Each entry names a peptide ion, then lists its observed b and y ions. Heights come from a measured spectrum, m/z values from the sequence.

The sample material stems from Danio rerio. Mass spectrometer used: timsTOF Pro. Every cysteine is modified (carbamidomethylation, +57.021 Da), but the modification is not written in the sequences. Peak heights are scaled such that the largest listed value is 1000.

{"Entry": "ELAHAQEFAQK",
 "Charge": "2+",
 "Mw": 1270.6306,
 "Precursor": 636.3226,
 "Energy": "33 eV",
 "m_z": [243.134, 275.171, 346.208, 451.230, 493.277, 522.267, 622.320, 650.326, 750.378, 779.368, 821.415, 926.437, 958.474, 997.474, 1029.511, 1125.532, 1142.595],
 "I": [583, 934, 549, 1000, 539, 341, 604, 626, 615, 461, 835, 374, 517, 483, 472, 561, 132],
 "annotation": ["b2", "y2", "y3", "b4", "y4", "b5", "y5", "b6", "y6", "b7", "y7", "b8", "y8", "b9", "y9", "b10", "y10"]}

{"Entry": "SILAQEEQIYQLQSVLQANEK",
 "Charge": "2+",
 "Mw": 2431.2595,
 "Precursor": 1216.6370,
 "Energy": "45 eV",
 "m_z": [276.155, 385.245, 390.198, 461.235, 513.303, 589.294, 642.346, 702.378, 771.388, 801.446, 888.479, 899.447, 1012.531, 1016.537, 1257.680, 1303.653, 1533.827, 1544.796],
 "I": [520, 133, 1000, 987, 573, 693, 560, 667, 307, 560, 467, 280, 293, 147, 160, 387, 147, 133],
 "annotation": ["y2", "b4", "y3", "y4", "b5", "y5", "b6", "y6", "b7", "y7", "y8", "b8", "b9", "y9", "y11", "b11", "y13", "b13"]}

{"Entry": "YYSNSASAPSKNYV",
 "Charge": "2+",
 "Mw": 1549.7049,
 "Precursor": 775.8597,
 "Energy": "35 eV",
 "m_z": [281.150, 327.134, 395.193, 523.287, 528.209, 615.241, 686.278, 707.372, 773.310, 844.347, 865.441, 936.479],
 "I": [161, 625, 696, 929, 1000, 339, 679, 447, 500, 500, 339, 536],
 "annotation": ["y2", "b2", "y3", "y4", "b4", "b5", "b6", "y6", "b7", "b8", "y8", "y9"]}

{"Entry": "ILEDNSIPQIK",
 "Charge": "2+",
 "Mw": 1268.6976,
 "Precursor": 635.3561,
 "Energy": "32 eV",
 "m_z": [260.197, 356.218, 388.255, 471.245, 485.308, 585.288, 598.392, 672.320, 685.424, 785.404, 799.467, 914.494, 1010.515, 1043.537, 1156.621],
 "I": [277, 339, 288, 164, 1000, 141, 119, 79, 169, 198, 345, 282, 175, 51, 51],
 "annotation": ["y2", "b3", "y3", "b4", "y4", "b5", "y5", "b6", "y6", "b7", "y7", "y8", "b9", "y9", "y10"]}

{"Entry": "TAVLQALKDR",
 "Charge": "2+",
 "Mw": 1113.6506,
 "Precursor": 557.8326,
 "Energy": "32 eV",
 "m_z": [272.160, 290.146, 385.245, 418.241, 513.303, 531.325, 602.362, 697.424, 730.421, 843.505, 942.573],
 "I": [433, 291, 457, 914, 197, 496, 756, 173, 409, 1000, 512],
 "annotation": ["b3", "y2", "b4", "y3", "b5", "y4", "y5", "b7", "y6", "y7", "y8"]}

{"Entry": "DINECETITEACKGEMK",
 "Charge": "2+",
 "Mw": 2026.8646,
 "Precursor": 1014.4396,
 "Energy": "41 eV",
 "m_z": [229.118, 343.161, 407.196, 464.217, 472.204, 592.312, 632.234, 752.343, 761.277, 823.380, 862.325, 952.423, 975.409, 1053.470, 1205.499, 1267.602, 1276.536],
 "I": [896, 1000, 938, 771, 812, 1000, 479, 375, 188, 646, 188, 229, 562, 229, 188, 646, 188],
 "annotation": ["b2", "b3", "y3", "y4", "b4", "y5", "b5", "y6", "b6", "y7", "b7", "y8", "b8", "y9", "b10", "y11", "b11"]}

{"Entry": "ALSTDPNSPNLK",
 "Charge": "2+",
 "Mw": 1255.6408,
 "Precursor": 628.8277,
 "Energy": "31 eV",
 "m_z": [260.197, 272.160, 373.208, 374.240, 471.293, 488.235, 558.325, 672.367, 699.331, 769.420, 786.363, 883.416, 884.447, 985.495, 1072.527, 1110.543],
 "I": [230, 410, 129, 124, 686, 433, 466, 618, 214, 1000, 382, 101, 489, 219, 303, 51],
 "annotation": ["y2", "b3", "b4", "y3", "y4", "b5", "y5", "y6", "b7", "y7", "b8", "b9", "y8", "y9", "y10", "b11"]}